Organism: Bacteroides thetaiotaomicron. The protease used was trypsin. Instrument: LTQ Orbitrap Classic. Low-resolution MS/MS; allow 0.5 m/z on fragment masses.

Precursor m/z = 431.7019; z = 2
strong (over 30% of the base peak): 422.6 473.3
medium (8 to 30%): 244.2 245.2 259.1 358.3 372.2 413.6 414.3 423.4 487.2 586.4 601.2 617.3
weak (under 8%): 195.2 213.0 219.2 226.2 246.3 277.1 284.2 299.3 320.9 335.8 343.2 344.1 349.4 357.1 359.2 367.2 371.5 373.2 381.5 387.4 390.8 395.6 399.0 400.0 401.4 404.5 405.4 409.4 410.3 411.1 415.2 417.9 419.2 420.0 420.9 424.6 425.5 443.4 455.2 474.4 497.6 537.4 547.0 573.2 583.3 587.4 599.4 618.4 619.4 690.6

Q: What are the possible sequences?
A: EM[Oxidation]IDNPK [99%]

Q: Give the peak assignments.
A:
244.2  y2
259.1  b2-H2O
358.3  y3
359.2  y3 iso1
372.2  b3-H2O
373.2  b3-H2O iso1
422.6  p-H2O 2+
473.3  y4
474.4  y4 iso1
487.2  b4-H2O
586.4  y5
587.4  y5 iso1
601.2  b5-H2O